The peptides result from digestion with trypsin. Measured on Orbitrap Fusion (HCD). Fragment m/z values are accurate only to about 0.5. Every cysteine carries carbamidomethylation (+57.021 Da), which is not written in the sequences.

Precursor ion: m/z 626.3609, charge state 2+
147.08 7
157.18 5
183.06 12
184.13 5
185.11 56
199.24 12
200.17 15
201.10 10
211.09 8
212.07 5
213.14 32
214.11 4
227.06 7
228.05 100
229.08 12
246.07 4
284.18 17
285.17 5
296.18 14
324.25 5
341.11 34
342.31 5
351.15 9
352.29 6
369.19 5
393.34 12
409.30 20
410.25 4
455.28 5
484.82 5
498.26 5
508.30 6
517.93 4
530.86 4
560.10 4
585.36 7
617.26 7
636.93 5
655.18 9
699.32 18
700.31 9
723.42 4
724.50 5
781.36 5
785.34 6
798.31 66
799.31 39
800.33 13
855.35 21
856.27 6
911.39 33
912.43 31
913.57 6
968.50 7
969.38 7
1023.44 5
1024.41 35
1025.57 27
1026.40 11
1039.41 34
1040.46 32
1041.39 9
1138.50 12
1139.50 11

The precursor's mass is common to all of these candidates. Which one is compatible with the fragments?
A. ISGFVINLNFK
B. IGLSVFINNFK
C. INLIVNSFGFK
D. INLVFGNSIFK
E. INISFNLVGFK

Best fit: C

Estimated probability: 99%
Annotation:
m/z 147.08: y1
m/z 200.17: a2
m/z 211.09: b2-17
m/z 228.05: b2
m/z 284.18: y5-18^2+
m/z 324.25: b3-17
m/z 341.11: b3
m/z 351.15: y3
m/z 498.26: y4
m/z 617.26: prec-18^2+
m/z 699.32: y6
m/z 700.31: y6 isotope
m/z 781.36: y7-17
m/z 798.31: y7
m/z 799.31: y7 isotope
m/z 911.39: y8
m/z 1024.41: y9
m/z 1025.57: y9 isotope
m/z 1138.50: y10